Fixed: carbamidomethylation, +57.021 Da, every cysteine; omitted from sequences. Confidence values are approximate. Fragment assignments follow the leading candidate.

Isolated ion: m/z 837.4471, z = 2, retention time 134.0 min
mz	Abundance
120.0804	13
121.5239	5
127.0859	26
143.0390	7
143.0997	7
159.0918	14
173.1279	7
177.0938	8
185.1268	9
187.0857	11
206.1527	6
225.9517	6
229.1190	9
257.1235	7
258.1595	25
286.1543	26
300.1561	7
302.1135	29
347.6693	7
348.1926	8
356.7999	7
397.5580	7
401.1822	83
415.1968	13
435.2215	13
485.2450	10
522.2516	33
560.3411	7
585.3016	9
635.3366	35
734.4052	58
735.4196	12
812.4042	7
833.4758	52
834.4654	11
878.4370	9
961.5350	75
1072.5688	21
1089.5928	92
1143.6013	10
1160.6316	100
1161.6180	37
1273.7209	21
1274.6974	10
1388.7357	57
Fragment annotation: 185.1268 is y1 | 348.1926 is y2 | 435.2215 is y3 | 522.2516 is y4 | 635.3366 is y5 | 734.4052 is y6 | 833.4758 is y7 | 961.5350 is y8 | 1089.5928 is y9 | 1160.6316 is y10 | 1273.7209 is y11 | 1388.7357 is y12 | 286.1543 is b2 | 401.1822 is b3 | 585.3016 is b5 | 1072.5688 is y9-NH3 | 1143.6013 is y10-NH3 | 258.1595 is a2 | 229.1190 is int. DL | 257.1235 is int. QQ | 300.1561 is int. DLA | 302.1135 is int. WD | 415.1968 is int. WDL | 159.0918 is W immonium
Proposed peptides:
- VWDLAQQVVLSSYR[+10.0083] | near certain
Chemical formula: C70[13C]6H118N16[15N]4O22
Monoisotopic mass: 1672.8812 Da
Precursor error: -0.9 ppm
Backbone bonds with an ion: 12 of 13
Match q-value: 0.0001
Stretches of unproven order: V1-W2

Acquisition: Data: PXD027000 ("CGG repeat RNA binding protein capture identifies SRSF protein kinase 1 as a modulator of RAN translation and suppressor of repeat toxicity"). Taxonomy: Homo sapiens. Conditions of this sample: strain: HEK293T; material: cells; extract: FLAG pull-down of PP7-tagged RNA. Protein cleavage by trypsin. Run on Orbitrap Fusion, fragmented with HCD.